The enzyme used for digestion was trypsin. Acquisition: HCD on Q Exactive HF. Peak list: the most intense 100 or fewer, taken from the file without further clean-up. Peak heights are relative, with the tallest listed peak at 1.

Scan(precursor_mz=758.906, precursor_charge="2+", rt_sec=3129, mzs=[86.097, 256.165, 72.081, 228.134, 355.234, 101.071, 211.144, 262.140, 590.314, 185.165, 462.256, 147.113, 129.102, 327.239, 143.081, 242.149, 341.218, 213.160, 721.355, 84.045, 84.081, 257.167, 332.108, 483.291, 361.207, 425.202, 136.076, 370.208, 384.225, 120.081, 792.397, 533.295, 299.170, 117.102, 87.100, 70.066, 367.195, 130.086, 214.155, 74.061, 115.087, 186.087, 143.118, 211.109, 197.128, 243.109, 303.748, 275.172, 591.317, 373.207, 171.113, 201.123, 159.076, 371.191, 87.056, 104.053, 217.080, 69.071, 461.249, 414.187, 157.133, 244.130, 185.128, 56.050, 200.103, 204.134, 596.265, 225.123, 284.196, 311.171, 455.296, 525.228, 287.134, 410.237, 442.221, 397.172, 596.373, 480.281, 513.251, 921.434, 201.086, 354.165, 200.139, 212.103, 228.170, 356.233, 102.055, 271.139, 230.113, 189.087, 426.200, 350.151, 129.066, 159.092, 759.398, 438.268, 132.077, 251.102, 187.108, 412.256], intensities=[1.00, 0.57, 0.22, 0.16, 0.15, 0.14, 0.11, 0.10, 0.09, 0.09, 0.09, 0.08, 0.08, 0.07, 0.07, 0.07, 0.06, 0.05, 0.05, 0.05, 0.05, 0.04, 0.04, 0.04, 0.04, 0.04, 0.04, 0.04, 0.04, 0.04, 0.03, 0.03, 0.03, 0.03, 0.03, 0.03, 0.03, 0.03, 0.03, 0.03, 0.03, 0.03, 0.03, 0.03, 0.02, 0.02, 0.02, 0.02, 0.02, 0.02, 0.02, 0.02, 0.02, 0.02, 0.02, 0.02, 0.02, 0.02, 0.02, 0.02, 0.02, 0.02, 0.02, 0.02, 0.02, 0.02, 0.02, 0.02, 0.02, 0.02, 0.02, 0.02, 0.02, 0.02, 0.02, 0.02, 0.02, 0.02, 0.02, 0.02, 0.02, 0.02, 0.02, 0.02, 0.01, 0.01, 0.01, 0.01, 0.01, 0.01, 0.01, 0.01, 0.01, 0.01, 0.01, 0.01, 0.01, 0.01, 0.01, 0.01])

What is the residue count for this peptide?
The peptide has 15 residues.

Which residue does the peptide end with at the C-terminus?
K (lysine).

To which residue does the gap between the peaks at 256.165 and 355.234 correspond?
Gap of 99.069 observed, consistent with residue mass 99.068 for valine (V).

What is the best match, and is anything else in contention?
AAIVQLEAMGATVDK, probability 99%

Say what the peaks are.
72.081  imm V
74.061  imm T
84.045  imm E-H2O
84.081  imm K-NH3
86.097  imm L/I
87.100  imm L/I iso1
101.071  imm Q
102.055  imm E
104.053  imm M
115.087  a2
129.066  internal-GA
129.102  y1-H2O
130.086  y1-NH3
143.081  b2
147.113  y1
157.133  internal-AI-CO
185.128  internal-AI
185.165  internal-IV-CO
200.139  internal-VQ-CO
201.086  internal-EA
201.123  internal-TV
212.103  internal-GAT-H2O
213.160  internal-IV
214.155  internal-QL-CO
228.134  internal-VQ
228.170  a3
230.113  internal-GAT
242.149  internal-QL
244.130  y2-H2O
256.165  b3
257.167  b3 iso1
262.140  y2
284.196  internal-AIV
327.239  a4
341.218  internal-IVQ
355.234  b4
361.207  y3
371.191  internal-QLE
412.256  internal-AIVQ
455.296  a5
462.256  y4
483.291  b5
533.295  y5
590.314  y6
591.317  y6 iso1
596.373  b6
721.355  y7
792.397  y8
921.434  y9

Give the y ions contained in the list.
y1, y2, y3, y4, y5, y6, y7, y8 and y9.

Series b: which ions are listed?
b2, b3, b4, b5 and b6.

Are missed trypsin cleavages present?
Zero.